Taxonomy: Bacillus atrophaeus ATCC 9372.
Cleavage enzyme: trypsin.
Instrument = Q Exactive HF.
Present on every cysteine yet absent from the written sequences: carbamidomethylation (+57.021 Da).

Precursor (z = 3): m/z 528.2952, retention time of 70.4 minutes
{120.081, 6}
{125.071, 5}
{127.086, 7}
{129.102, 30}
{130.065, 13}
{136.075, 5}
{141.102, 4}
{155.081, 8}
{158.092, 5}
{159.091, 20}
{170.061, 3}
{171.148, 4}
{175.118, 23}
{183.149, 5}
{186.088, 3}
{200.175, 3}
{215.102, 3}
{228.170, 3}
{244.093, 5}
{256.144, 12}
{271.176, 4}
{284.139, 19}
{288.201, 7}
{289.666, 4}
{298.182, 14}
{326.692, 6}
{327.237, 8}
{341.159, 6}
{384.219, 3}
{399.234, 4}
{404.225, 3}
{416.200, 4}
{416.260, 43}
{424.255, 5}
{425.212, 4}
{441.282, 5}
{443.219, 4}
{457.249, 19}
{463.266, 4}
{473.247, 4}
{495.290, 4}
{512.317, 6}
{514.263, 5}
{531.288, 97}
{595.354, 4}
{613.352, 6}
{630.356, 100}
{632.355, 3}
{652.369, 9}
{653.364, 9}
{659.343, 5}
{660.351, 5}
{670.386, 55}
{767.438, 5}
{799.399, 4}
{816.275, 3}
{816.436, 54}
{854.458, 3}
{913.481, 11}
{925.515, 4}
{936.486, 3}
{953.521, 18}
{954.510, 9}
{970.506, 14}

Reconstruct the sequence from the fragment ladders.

Precursor at m/z 528.2952 and 3+, hence neutral mass 1581.864 Da.

y series, C-terminal end first, starting from the mass of water plus a proton (19.018):
y1 175.118: +156.100 = R
y2 288.201: +113.083 = L/I
y3 416.260: +128.059 = Q
y4 531.288: +115.028 = D
y5 630.356: +99.068 = V
y6 816.436: +186.080 = W
y7 913.481: +97.045 = P
y8 970.506: +57.025 = G
Whole peptide (MH+) minus the last y ion: 612.37 = unidentified residues

Reading the b ions from the N-terminus, with a proton (1.007) as the start:
b2 228.170: +227.163 = possibly K + V (order not shown)
b3 327.237: +99.067 = V
b4 441.282: +114.045 = N
b5 512.317: +71.035 = A
b7 670.386: +158.069 = possibly A + S, or G + T (order not shown)
b8 767.438: +97.052 = P
b9 953.521: +186.083 = W

Joining the ladders at b 512.317 and y 970.506: 101.06 = T

Reading, N- to C-terminus: [gap 227.163]VNATGPWVDQLR (unresolved stretches are given as masses). L stands for leucine or isoleucine, which have the same mass.

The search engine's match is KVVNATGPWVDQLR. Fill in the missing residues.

The gap of 227.163 is KV, calculated 227.163.
Peptide mass: 1581.863 Da (calculated).

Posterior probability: 99%
Fragment ions: int GP-CO (127.086), int GP (155.081), y1-NH3 (158.092), immonium W (159.091), y1 (175.118), int NA (186.088), a2 (200.175), int VD (215.102), b2 (228.170), int DQ (244.093), int PW-CO (256.144), y2-NH3 (271.176), int PW (284.139), y2 (288.201), b6-H2O++ (298.182), b7-H2O++ (326.692), b3 (327.237), int GPW (341.159), b8++ (384.219), y3-NH3 (399.234), y3 (416.260), b4-NH3 (424.255), b4 (441.282), y7++ (457.249), b5-NH3 (495.290), b5 (512.317), y4-NH3 (514.263), y4 (531.288), b6-H2O (595.354), y5 (630.356), b7-H2O (652.369), b7-NH3 (653.364), b7 (670.386), b8 (767.438), y6-NH3 (799.399), y6 (816.436), y7 (913.481), b9-NH3 (936.486), b9 (953.521), y8 (970.506)